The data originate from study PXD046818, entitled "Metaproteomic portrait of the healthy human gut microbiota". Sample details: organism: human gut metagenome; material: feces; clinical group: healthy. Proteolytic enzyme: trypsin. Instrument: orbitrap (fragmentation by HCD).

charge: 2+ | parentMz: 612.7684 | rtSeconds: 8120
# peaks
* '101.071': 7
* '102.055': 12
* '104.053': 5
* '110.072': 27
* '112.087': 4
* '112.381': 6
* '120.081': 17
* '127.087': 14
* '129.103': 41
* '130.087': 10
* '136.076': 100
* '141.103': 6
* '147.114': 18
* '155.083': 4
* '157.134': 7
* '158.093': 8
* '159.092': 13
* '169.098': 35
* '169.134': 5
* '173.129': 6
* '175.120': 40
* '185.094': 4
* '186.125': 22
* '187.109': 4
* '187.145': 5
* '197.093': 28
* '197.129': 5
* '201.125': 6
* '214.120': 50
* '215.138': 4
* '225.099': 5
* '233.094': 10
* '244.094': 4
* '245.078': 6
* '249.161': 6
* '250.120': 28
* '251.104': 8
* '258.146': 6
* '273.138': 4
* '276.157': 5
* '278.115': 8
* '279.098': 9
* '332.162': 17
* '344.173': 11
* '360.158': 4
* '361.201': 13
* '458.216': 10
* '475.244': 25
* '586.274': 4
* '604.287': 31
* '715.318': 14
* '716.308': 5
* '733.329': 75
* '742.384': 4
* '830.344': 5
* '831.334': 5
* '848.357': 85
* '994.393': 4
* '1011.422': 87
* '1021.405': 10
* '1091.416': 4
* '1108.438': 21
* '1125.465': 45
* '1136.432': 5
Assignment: VNYDEENWR
Estimated confidence: 99%
Theoretical neutral mass: 1223.5207 Da
Precursor error: +1.2 ppm
Bonds covered: 8 of 8
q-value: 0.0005
Precursor neutral mass: 1223.522 Da
What each peak is:
imm(E)	102.06
imm(R-NH3)	112.09
imm(Y)	136.08
y1-NH3	158.09
imm(W)	159.09
y1	175.12
a2	186.13
b2-NH3	197.09
b2	214.12
int. EN	244.09
int. DE	245.08
int. NY-CO	250.12
int. YD-CO	251.10
int. NY	278.12
int. YD	279.10
y2-NH3	344.17
b3-NH3	360.16
y2	361.20
y3-NH3	458.22
y3	475.24
y4-H2O	586.27
y4	604.29
y5-H2O	715.32
y5-NH3	716.31
y5	733.33
y6-H2O	830.34
y6-NH3	831.33
y6	848.36
y7-NH3	994.39
y7	1011.42
y8-NH3	1108.44
y8	1125.47